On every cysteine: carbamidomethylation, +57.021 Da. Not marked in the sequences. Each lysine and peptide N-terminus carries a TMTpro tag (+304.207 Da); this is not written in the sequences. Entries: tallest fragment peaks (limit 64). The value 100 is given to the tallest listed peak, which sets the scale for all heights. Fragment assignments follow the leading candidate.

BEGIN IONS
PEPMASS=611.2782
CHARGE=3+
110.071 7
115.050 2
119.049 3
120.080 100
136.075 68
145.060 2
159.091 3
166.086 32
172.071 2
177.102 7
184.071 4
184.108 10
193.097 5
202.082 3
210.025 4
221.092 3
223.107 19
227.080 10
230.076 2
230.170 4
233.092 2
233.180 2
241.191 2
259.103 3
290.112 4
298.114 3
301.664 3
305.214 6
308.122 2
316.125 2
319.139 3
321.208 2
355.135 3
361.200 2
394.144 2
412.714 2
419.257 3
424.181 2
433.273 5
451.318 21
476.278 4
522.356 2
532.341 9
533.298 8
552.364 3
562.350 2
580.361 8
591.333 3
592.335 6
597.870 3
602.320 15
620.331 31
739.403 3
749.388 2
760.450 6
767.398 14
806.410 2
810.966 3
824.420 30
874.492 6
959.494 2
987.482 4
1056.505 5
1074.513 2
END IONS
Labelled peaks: 166.086 (y1 +F), 223.107 (y2 +G), 424.181 (y5 +SGG), 419.257 (b2 +GG), 476.278 (b3 +G), 533.298 (b4 +G), 620.331 (b5 +S), 767.398 (b6 +F), 824.420 (b7 +G), 987.482 (b8 +Y), 1074.513 (b9 +S), 319.139 (y4-H2O), 602.320 (b5-H2O), 749.388 (b6-H2O), 806.410 (b7-H2O), 1056.505 (b9-H2O), 592.335 (a5), 739.403 (a6), 959.494 (a8), 115.050 (int(GG)), 145.060 (int(GS)), 172.071 (int(GGG)), 184.071 (int(GGS-H2O)), 193.097 (int(GY-CO)), 202.082 (int(GGS)), 221.092 (int(GY)), 259.103 (int(GGGS)), 290.112 (int(GYS-H2O)), 308.122 (int(GYS)), 120.080 (imm(F)), 136.075 (imm(Y)), 305.214 (intact tag)
Top hit: GGGGSFGYSYGGGSGGGF - 0.99
PTMs: only the fixed ones; Chemical formula: C75[13C]7H111N19[15N]2O27; Monoisotopic mass: 1830.8134 Da; Intensity explained: 73%; Backbone bonds with an ion: 11 of 17; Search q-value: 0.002; Source protein: Keratin, type I cytoskeletal 9 (KRT9, P35527); Position in protein: 64-81; Protein's organism: Homo sapiens; Observed mass: 1830.813 Da; Specificity: one end was not made by the enzyme; Residues the ladder does not order: G1-G2, Y10-G13, S14-G16

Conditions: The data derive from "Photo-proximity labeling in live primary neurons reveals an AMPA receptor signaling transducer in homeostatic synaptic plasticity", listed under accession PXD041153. The sample material stems from Rattus norvegicus. Experimental condition: material: primary neurons. Proteins were proteolysed with trypsin. The peptides were measured on Orbitrap Exploris 480. Multiply charged fragments may be listed at their singly charged m/z, since the data were charge-deconvoluted.